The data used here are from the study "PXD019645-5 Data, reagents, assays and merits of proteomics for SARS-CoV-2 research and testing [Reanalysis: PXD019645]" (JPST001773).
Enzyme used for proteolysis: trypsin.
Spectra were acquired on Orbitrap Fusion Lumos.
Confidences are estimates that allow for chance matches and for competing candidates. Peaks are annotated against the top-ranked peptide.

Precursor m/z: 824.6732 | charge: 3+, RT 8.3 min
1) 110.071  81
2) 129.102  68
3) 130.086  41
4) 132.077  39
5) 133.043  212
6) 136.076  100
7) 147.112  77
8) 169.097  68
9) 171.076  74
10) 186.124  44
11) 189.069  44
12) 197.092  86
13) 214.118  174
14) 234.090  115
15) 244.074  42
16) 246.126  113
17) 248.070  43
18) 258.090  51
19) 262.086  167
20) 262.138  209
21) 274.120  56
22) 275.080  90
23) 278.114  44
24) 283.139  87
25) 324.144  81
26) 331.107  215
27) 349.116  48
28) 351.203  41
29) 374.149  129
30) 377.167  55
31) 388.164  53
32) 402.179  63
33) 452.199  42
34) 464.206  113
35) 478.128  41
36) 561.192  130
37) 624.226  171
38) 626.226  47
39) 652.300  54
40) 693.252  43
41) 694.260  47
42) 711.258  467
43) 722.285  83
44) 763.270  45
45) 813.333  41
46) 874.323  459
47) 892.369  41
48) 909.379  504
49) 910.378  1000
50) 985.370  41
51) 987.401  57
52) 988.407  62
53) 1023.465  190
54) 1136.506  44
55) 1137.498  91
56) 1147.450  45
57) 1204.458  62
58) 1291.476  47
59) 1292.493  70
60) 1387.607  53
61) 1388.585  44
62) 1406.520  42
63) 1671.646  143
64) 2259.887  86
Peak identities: y1 147.112; y2 262.138; y3 377.167; y4 464.206; y5 624.226; y6 711.258; y7 874.323; y8 987.401; y9 1147.450; y10 1204.458; y11 1291.476; y12 1406.520; y14 1671.646; b2 214.118; b3 374.149; y1-H2O 129.102; y1-NH3 130.086; y6-H2O 693.252; b2-NH3 197.092; a2 186.124; int. NC[Carbamidomethyl]I 388.164; int. C[Carbamidomethyl]IQ 402.179; int. QWH 452.199; imm. H 110.071; imm. C(cam) 133.043; imm. Y 136.076; y8 isotope 988.407
Potential peptides:
  VNC[Carbamidomethyl]IQWHQDSGC[Carbamidomethyl]LYSC[Carbamidomethyl]SDDK [very high]
Formula: C101H150N30O37S3 | Calculated monoisotopic mass: 2470.9940 Da | Backbone bonds with an ion: 15 of 19 | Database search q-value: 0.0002 | Precursor neutral mass: 2470.998 Da | Residues the ladder does not order: V1-N2, I4-W6, H7-Q8
Likely co-fragmented peptide: C[Carbamidomethyl]TSYNIPC[Carbamidomethyl]TSDMAK/2 at m/z 824.35, with b2 262.086; b3 349.116; b5 626.226; y6 652.300; y8 909.379; y10 1136.506